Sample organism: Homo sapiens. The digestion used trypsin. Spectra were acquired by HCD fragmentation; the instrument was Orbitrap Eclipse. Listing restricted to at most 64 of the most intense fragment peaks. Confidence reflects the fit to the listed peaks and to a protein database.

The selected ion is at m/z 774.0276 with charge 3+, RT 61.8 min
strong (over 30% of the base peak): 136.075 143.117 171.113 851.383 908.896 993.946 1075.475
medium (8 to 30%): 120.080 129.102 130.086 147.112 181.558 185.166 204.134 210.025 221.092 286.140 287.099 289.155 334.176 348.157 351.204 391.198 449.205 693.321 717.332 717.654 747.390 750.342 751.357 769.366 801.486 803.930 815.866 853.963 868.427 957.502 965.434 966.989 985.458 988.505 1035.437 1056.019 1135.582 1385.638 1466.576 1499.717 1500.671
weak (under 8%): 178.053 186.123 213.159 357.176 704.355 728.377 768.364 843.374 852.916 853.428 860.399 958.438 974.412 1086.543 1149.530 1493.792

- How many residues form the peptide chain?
  21 residues.

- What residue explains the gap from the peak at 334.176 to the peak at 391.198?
  Spacing 57.022 -> glycine (G), residue mass 57.021.

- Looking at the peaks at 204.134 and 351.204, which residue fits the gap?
  Here the gap is 147.070, a match for phenylalanine (F) with its residue mass of 147.068.

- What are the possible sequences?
  AVYGIDAMNPSSRDDFTEFGK
Match probability: 99%

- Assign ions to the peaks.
  F immonium 120.080, y1-H2O 129.102, y1-NH3 130.086, Y immonium 136.075, a2 143.117, y1 147.112, b2 171.113, y2-H2O 186.123, y2 204.134, internal-YG 221.092, internal-GID 286.140, b3 334.176, y3 351.204, internal-GIDA 357.176, b4 391.198, internal-YGID 449.205, y12++ 693.321, y13++ 750.342, y14++ 815.866, y15++ 851.383, y16++ 908.896, y17++ 965.434, y18++ 993.946, y19++ 1075.475, y12 1385.638